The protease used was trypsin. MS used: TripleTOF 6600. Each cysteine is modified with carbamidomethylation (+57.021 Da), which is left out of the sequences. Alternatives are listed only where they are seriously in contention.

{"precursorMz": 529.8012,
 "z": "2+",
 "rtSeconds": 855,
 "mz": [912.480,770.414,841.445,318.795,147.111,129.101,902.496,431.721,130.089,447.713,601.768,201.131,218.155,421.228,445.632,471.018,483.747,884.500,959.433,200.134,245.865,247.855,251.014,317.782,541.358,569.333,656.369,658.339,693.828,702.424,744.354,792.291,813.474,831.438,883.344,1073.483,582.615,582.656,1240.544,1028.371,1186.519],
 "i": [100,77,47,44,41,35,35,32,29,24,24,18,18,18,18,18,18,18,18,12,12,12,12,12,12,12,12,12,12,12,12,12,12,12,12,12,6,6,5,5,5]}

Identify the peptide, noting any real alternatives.
RAEVLSNAAK 99%

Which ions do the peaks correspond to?
b9	912.480
b7	770.414
b8	841.445
y1	147.111
y1-18	129.101
y9	902.496
b8^2	421.228
y9-18	884.500
b5	569.333
b6	656.369
y7	702.424